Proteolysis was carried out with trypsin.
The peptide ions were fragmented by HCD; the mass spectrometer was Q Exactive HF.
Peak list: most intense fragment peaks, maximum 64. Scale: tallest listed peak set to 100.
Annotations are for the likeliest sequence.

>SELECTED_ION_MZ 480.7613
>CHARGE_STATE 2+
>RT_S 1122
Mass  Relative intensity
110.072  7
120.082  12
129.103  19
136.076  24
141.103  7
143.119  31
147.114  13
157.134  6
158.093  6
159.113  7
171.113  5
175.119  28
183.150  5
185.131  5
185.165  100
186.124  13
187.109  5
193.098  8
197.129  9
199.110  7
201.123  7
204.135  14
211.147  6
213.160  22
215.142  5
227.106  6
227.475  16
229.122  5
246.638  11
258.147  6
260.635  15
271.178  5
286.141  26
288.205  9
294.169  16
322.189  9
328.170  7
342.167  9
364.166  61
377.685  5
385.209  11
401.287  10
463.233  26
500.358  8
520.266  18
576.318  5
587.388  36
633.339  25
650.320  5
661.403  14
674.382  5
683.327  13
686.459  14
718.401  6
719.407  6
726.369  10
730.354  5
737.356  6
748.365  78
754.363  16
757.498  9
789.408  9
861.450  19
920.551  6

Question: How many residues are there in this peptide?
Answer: 9 residues in total.

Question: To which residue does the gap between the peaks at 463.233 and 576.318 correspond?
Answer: The peaks are 113.085 apart, matching leucine or isoleucine (L/I) with residue mass 113.084.

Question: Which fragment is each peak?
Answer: 129.103 = y1-H2O | 143.119 = internal GL-CO | 147.114 = y1 | 171.113 = internal GL | 185.165 = a2 | 186.124 = y2-H2O | 187.109 = y2-NH3 | 204.135 = y2 | 213.160 = b2 | 286.141 = internal LDG | 364.166 = y3 | 385.209 = b4 | 463.233 = y4 | 576.318 = y5 | 633.339 = y6 | 730.354 = y7-H2O | 748.365 = y7 | 861.450 = y8

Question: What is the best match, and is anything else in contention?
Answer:
#1 VLDGLVC[Carbamidomethyl]GK - 0.99
Further peaks fit a co-eluting peptide: RHPEYAVSVLLR, 3+, precursor 480.61. Ions: 175.119 = y1 | 288.205 = y2 | 294.169 = b2 | 401.287 = y3 | 500.358 = y4 | 520.266 = b4 | 587.388 = y5 | 683.327 = b5 | 686.459 = y6 | 754.363 = b6 | 757.498 = y7 | 920.551 = y8